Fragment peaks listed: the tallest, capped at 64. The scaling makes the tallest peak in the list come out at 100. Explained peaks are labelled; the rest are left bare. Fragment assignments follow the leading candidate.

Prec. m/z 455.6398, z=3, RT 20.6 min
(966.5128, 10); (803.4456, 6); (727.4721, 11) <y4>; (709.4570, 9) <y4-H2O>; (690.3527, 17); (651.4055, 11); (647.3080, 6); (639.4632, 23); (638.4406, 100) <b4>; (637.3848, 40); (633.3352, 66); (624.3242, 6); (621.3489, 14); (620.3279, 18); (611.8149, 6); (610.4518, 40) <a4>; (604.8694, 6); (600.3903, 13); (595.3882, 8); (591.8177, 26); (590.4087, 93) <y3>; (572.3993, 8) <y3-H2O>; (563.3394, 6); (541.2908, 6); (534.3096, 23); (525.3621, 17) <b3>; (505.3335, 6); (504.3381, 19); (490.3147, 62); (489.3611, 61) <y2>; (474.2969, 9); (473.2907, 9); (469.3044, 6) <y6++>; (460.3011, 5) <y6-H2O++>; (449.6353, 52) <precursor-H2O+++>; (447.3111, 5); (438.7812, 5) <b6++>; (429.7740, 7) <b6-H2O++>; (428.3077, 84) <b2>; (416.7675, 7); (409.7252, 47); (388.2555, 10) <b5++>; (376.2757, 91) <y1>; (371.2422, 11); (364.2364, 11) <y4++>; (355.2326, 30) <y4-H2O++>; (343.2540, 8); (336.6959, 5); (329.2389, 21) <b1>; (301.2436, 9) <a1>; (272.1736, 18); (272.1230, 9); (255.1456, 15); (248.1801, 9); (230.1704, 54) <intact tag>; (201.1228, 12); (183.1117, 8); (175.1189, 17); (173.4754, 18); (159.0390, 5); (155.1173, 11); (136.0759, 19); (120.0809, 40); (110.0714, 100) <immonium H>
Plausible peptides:
  (tmt)-VVPLHTLK(tmt) 0.99
Modified residues: a TMT 6/10/11-plex tag on the N-terminus and a TMT 6/10/11-plex tag on K8
Calculated mass: 1363.8957 Da
Precursor neutral mass: 1363.898 Da

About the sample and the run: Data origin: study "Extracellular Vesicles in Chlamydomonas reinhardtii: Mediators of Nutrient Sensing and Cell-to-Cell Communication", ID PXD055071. The sample comes from Chlamydomonas reinhardtii. Experimental condition: material: extracellular vesicles from culture medium. The peptides come from proteins digested with trypsin. Instrument: Orbitrap Fusion; fragmentation: HCD.